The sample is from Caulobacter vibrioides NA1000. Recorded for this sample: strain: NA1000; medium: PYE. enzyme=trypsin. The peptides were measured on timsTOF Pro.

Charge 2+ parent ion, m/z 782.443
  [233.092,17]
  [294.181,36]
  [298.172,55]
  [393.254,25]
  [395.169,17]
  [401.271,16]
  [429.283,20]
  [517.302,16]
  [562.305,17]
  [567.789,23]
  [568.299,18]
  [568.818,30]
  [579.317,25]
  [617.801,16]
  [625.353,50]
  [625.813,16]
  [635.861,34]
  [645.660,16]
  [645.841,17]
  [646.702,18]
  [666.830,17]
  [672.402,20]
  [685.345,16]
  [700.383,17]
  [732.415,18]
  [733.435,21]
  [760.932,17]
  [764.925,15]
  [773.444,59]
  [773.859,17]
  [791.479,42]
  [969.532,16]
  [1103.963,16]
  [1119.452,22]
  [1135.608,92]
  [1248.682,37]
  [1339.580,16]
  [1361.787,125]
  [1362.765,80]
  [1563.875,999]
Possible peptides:
- TTLLSEQNK[Carbamidomethyl]VVFK | 0.70
Assigned peaks:
294.181: y2
298.172: b3-H2O
393.254: y3
568.299: y9(2+)
635.861: b11(2+)
700.383: b12-H2O(2+)
773.444: p-H2O(2+)
791.479: y6
1135.608: y9
1248.682: y10
1361.787: y11
1563.875: p